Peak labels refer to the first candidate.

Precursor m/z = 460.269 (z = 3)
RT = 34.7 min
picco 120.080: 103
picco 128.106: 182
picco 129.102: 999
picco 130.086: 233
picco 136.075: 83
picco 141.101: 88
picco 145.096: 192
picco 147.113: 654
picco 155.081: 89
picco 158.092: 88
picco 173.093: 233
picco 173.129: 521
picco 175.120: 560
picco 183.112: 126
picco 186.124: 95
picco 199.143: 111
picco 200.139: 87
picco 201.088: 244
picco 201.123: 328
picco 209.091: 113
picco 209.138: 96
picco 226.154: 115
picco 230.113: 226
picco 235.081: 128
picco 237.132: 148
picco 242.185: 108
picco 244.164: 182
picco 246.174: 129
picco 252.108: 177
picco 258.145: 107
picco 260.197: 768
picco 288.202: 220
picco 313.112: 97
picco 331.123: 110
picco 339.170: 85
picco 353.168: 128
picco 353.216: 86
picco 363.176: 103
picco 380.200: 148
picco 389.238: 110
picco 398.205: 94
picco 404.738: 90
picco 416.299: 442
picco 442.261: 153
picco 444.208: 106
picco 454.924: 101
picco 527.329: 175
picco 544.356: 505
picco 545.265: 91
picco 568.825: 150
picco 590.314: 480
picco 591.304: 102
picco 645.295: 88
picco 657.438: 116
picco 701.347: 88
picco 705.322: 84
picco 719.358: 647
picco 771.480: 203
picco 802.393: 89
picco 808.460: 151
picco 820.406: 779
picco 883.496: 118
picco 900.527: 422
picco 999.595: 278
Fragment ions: {"175.120": "y1", "288.202": "y2", "416.299": "y3", "544.356": "y4", "657.438": "y5", "771.480": "y6", "900.527": "y7", "999.595": "y8", "568.825": "y9++", "380.200": "b3", "158.092": "y1-NH3", "200.139": "y3-NH3++", "527.329": "y4-NH3", "883.496": "y7-NH3", "442.261": "y7-NH3++", "363.176": "b3-NH3", "590.314": "b5-H2O", "705.322": "b6-NH3", "353.168": "b6-NH3++"}
Peptide call: KNHVENLQKLR (99%)
Modified residues: none
Share of listed intensity explained: 32%
Cleavages seen: 9 of 10
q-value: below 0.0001
Species: Homo sapiens
Measured neutral mass: 1377.785 Da

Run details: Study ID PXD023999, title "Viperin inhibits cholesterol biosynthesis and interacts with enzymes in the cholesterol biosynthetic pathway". The sample comes from Homo sapiens. Proteins were subjected to digestion with trypsin. Acquisition: HCD on Orbitrap Fusion.